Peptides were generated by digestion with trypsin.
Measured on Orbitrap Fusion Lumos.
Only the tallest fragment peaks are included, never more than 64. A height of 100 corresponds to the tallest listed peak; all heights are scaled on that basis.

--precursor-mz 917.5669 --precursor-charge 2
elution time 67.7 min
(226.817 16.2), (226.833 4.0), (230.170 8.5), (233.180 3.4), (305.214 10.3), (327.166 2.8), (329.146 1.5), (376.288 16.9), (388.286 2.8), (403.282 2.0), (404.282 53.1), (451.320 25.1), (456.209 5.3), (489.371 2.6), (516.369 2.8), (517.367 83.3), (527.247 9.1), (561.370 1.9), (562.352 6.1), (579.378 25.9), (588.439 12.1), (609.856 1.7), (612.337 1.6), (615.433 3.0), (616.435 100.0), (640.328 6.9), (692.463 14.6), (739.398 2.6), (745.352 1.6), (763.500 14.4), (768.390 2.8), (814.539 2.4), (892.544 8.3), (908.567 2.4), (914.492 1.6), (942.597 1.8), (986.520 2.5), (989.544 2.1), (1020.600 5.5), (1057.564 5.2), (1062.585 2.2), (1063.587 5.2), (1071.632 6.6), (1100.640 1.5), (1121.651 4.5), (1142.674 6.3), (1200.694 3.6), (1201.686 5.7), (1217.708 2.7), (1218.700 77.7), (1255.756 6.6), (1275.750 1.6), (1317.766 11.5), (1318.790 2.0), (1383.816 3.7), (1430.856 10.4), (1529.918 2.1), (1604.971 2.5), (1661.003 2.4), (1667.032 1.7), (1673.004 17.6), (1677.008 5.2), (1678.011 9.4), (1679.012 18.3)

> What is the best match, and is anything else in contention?
- [TMTpro]-VLVPTQEAIQK[TMTpro] (prob. 0.99)

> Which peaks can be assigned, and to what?
b3	616.435
b2	517.367
y8	1218.700
b1	404.282
y2	579.378
y1	451.320
a1	376.288
y3	692.463
y4	763.500
a3	588.439
y9	1317.766
y10	1430.856
intact tag	305.214
internal PTQEA	527.247
y5	892.544
internal PTQEAI	640.328
b7	1071.632
b9	1255.756
b8	1142.674
y2-NH3	562.352
y6	1020.600
internal PTQE	456.209
y7	1121.651
b10	1383.816
y8-H2O	1200.694
internal PTQ	327.166
a2	489.371
precursor-H2O²⁺	908.567
b5	814.539
y2-H2O	561.370
b6	942.597
y8²⁺	609.856
internal QEA	329.146